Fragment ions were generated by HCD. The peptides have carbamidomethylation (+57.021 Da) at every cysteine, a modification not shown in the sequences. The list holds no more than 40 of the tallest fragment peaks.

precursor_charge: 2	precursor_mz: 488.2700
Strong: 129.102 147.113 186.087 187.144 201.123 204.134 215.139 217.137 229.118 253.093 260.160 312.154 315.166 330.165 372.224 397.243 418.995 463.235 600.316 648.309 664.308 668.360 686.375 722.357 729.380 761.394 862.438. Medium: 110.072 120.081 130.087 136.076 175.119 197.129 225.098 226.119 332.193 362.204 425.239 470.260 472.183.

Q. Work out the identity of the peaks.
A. 129.102 y1-H2O, 130.087 y1-NH3, 147.113 y1, 187.144 a2, 197.129 b2-H2O, 204.134 y2, 215.139 b2, 315.166 y3-NH3, 332.193 y3, 463.235 y4, 648.309 y6, 761.394 y7, 862.438 y8

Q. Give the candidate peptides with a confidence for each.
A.
#1 LTIGQMQGK	99%

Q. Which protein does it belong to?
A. Protein phosphatase methylesterase 1 (PPME1, Q9Y570), residues 330 to 338.

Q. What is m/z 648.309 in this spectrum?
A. m/z 648.309 is y6: the last 6 residues (GQMQGK), charge 1+.